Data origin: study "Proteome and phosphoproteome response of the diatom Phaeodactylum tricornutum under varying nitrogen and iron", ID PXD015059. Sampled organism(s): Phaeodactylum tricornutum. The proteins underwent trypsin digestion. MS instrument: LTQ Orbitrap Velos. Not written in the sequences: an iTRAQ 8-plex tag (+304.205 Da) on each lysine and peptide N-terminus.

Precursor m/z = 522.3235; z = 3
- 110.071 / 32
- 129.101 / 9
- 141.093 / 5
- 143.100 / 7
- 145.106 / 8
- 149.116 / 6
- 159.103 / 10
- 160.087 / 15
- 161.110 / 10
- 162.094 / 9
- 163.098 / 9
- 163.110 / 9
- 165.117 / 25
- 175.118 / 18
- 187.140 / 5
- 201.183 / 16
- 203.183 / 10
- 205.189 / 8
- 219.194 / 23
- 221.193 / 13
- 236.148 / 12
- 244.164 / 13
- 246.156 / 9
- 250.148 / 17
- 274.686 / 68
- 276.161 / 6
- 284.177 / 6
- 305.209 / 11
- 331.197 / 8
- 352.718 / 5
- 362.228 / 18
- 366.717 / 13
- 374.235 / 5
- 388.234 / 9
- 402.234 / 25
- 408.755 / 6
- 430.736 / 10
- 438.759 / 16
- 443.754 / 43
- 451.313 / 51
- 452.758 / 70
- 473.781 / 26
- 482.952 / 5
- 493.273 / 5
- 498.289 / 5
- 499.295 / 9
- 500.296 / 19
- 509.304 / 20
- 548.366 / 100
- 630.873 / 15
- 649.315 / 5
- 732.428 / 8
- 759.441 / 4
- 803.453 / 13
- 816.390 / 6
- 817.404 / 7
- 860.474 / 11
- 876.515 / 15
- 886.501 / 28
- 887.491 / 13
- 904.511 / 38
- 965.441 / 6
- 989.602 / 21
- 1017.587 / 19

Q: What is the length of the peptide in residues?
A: 9 residues long.

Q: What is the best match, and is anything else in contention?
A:
1) RAEAATLPK, almost certain

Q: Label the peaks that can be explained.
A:
ion	m/z
y2^2+	274.686
cleaved tag	305.209
b3^2+	331.197
b4^2+	366.717
b5^2+	402.234
y5-NH3^2+	408.755
b6-H2O^2+	443.754
y1	451.313
b6^2+	452.758
b7-H2O^2+	500.296
b7^2+	509.304
y2	548.366
b4	732.428
b5	803.453
a6	876.515
b6-H2O	886.501
b6-NH3	887.491
b6	904.511
a7	989.602
b7	1017.587

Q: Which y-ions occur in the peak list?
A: y1 and y2.

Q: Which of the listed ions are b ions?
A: b3, b4, b5, b6 and b7.

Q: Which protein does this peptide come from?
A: Uncharacterized protein (PHATRDRAFT_19901, B7FXQ3), residues 204 to 212.